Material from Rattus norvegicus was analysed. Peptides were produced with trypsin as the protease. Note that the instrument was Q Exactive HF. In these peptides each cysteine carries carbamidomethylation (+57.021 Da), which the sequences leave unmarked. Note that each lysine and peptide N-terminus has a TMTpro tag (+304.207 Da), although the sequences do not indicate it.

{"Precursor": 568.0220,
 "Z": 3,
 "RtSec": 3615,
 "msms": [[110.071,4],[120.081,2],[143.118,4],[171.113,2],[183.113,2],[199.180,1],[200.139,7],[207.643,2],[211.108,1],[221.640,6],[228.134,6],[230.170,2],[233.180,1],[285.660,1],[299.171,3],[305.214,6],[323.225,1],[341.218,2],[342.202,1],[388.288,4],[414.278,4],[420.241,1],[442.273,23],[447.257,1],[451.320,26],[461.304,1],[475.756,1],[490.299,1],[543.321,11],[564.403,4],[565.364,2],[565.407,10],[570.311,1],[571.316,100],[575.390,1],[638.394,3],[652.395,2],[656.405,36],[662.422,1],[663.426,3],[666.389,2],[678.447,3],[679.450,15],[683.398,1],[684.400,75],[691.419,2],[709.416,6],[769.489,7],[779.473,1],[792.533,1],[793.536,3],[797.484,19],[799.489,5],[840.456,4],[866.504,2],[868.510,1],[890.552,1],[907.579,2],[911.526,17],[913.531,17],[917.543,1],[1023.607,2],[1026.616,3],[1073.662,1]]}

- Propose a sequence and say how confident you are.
    HEIININLK: 99%

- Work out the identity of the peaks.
  451.32 (y1), 564.40 (y2), 678.45 (y3), 442.27 (b1), 221.64 (b1 2+), 571.32 (b2), 684.40 (b3), 797.48 (b4), 911.53 (b5), 666.39 (b3-H2O), 779.47 (b4-H2O), 447.26 (b5-H2O 2+), 414.28 (a1), 543.32 (a2), 656.41 (a3), 769.49 (a4), 200.14 (int(IN-CO)), 228.13 (int(IN)), 341.22 (int(IIN)), 110.07 (Imm-H), 305.21 (cleaved tag)

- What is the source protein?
  Glutathione S-transferase omega-1 (Gsto1, Q9Z339), residues 49 to 57; the same sequence is also encoded elsewhere (other genes: 1).